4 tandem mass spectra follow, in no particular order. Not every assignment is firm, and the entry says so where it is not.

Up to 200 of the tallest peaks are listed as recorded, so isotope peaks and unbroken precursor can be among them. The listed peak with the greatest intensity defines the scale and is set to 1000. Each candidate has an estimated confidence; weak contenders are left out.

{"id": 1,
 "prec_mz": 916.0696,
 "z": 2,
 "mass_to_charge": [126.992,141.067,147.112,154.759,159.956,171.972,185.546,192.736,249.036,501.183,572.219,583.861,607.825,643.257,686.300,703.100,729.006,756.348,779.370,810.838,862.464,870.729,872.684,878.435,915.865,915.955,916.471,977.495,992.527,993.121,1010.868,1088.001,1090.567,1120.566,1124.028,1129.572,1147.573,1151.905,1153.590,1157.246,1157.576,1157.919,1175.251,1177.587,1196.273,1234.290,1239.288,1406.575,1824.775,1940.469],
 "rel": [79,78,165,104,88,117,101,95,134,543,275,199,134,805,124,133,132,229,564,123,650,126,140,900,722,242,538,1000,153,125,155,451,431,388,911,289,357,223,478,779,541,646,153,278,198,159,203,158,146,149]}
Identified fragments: nothing assigned
Possible sequences: not identified
Observed mass: 1830.125 Da

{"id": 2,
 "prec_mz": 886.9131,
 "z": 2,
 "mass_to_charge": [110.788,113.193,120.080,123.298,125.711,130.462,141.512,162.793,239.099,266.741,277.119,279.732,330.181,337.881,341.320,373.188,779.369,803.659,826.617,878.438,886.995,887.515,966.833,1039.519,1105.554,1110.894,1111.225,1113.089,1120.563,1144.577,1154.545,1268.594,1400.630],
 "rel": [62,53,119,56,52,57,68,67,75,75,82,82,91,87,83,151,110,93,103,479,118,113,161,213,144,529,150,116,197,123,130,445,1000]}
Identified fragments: nothing assigned
Possible sequences: no confident match
Observed mass: 1771.812 Da

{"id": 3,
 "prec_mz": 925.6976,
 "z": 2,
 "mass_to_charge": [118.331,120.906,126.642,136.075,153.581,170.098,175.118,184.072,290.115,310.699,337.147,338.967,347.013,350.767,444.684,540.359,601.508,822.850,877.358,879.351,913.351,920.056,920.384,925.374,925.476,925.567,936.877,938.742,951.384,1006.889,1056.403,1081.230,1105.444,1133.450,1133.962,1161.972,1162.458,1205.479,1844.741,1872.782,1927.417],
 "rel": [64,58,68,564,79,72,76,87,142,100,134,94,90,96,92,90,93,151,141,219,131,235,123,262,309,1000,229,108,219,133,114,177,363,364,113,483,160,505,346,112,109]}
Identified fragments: nothing assigned
Possible sequences: unassigned
Observed mass: 1849.381 Da

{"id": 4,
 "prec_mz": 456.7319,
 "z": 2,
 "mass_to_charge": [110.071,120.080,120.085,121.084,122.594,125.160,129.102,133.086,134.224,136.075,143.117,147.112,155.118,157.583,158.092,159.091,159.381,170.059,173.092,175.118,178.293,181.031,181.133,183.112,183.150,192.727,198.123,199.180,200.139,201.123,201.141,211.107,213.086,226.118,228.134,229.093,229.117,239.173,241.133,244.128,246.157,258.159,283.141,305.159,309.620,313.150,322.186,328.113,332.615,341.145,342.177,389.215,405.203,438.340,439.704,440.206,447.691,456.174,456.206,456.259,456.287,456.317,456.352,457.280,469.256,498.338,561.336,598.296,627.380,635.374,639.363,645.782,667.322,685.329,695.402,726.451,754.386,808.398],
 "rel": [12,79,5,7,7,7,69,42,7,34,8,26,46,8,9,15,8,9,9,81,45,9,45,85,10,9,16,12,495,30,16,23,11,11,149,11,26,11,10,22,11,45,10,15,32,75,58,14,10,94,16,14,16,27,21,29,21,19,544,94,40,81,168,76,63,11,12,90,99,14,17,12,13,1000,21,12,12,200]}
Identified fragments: y1 +R at 175.118, y2 +F at 322.186, y3 +F at 469.256, y4 +E at 598.296, y5 +S at 685.329, b2 +NL at 228.134, y1-NH3 at 158.092, y2-NH3 at 305.159, y5-H2O at 667.322, b2-NH3 at 211.107, a2 at 200.139, int(LS-H2O) at 183.112, int(LS) at 201.123, Imm-F at 120.080, Imm-F iso1 at 121.084, a2 iso1 at 201.141
Possible sequences:
  NLSEFFR: 0.90
Mods: none
Cleavages seen: 5 of 6
Protein: Phosphatidylserine decarboxylase proenzyme, mitochondrial (Pisd, Q8BSF4)
Protein's organism: Mus musculus
Observed mass: 911.449 Da

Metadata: The sample analysed here came from Mus musculus. Digest: trypsin. The data come from Orbitrap Fusion Lumos. These are deconvoluted peaks, so an ion of higher charge, the precursor included, can appear at its 1+ m/z.